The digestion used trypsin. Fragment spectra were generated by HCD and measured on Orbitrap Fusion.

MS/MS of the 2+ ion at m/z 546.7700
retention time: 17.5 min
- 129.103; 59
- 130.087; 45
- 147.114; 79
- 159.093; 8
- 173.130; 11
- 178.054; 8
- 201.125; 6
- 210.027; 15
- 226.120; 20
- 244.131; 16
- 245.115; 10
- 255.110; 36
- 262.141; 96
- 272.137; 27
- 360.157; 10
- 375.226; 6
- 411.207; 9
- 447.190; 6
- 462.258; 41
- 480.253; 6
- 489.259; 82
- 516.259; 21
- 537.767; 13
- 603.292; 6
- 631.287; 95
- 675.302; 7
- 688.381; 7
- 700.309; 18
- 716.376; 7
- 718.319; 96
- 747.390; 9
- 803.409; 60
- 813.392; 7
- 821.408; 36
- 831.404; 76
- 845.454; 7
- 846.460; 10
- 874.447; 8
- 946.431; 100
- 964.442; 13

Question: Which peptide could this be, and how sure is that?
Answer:
  DRPFDSIDK	near certain

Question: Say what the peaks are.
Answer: 129.103: y1-18, 130.087: y1-17, 147.114: y1, 173.130: int(SI-28), 201.125: int(SI), 244.131: y2-18, 245.115: y2-17, 255.110: b2-17, 262.141: y2, 272.137: b2, 360.157: int(PFD), 375.226: y3, 411.207: y7^2+, 447.190: int(PFDS), 462.258: y4, 480.253: y8-18^2+, 489.259: y8^2+, 516.259: b4, 537.767: precursor-18^2+, 603.292: a5, 631.287: b5, 675.302: int(PFDSID), 700.309: b6-18, 718.319: b6, 803.409: a7, 813.392: b7-18, 821.408: y7, 831.404: b7, 946.431: b8

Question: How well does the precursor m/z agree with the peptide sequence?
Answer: Calc. m/z 546.7696, error +0.6 ppm.